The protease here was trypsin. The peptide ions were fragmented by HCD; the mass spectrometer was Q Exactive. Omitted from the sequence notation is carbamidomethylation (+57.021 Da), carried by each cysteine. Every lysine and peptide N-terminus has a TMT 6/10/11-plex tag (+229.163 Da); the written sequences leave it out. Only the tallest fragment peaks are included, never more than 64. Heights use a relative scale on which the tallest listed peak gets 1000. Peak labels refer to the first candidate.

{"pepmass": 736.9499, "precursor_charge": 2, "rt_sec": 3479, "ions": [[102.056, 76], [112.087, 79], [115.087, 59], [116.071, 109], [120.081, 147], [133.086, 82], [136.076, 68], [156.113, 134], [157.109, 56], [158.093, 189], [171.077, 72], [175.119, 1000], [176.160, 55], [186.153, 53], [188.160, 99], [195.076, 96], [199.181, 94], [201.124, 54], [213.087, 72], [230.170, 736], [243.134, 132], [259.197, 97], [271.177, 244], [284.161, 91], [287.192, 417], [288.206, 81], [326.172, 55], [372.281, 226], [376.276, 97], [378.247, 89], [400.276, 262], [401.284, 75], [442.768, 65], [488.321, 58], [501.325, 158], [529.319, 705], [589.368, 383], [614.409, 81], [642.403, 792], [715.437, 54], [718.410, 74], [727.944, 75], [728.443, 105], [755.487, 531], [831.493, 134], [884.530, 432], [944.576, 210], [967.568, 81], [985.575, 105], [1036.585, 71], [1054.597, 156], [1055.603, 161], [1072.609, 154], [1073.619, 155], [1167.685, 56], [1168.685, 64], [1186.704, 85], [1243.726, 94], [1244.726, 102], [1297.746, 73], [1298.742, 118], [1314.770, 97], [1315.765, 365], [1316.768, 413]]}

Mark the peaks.
102.056 (E immonium); 112.087 (R-NH3 immonium); 157.109 (y1-H2O); 158.093 (y1-NH3); 175.119 (y1); 201.124 (int SL); 230.170 (whole tag); 243.134 (int LE); 259.197 (a1); 271.177 (y2-NH3); 287.192 (b1); 288.206 (y2); 372.281 (a2); 400.276 (b2); 401.284 (y3); 488.321 (y4); 501.325 (a3); 529.319 (b3); 589.368 (y5); 614.409 (a4); 642.403 (b4); 718.410 (y6); 727.944 (precursor-H2O++); 728.443 (precursor-NH3++); 755.487 (b5); 831.493 (y7); 884.530 (b6); 944.576 (y8); 967.568 (b7-H2O); 985.575 (b7); 1054.597 (b8-H2O); 1055.603 (y9-H2O); 1072.609 (b8); 1073.619 (y9); 1167.685 (b9-H2O); 1168.685 (y10-H2O); 1186.704 (y10)

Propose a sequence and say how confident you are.
1. GLELLETSLLR, 99%